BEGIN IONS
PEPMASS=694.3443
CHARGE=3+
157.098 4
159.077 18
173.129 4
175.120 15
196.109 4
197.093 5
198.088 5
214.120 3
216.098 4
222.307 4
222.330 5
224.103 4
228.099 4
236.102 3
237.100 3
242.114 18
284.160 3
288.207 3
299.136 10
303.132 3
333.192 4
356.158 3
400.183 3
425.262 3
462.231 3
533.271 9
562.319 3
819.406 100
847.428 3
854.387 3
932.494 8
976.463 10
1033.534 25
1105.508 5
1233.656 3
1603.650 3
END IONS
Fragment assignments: y1 +R at 175.12, y2 +I at 288.21, y3 +H at 425.26, y4 +H at 562.32, y6 +PC[Carbamidomethyl] at 819.41, y7 +I at 932.49, y8 +T at 1033.53, y10 +TV at 1233.66, b2 +GT at 159.08, b3-H2O at 242.11, b4-H2O at 299.14, b5-H2O at 400.18, internal-SQ-H2O at 198.09, internal-SQ at 216.10, internal-GTGS at 303.13
Potential peptides:
#1 GTTGTGSASQTVTIPC[Carbamidomethyl]HHIR	0.90
Molecular formula: C85H141N29O30S
Matched intensity: 71%
Bond coverage: 9 of 19
Source protein: Translation elongation factor IF5A C-terminal domain-containing protein (SMACR_01601, A0A8S8ZZ67)
Species: Sordaria macrospora
Neutral mass: 2080.011 Da

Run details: The sample under study is from Sordaria macrospora. The protease used was trypsin. Spectrometer: Q Exactive HF. The peak lists were processed by MaxQuant, which moves fragments of known charge to their 1+ m/z.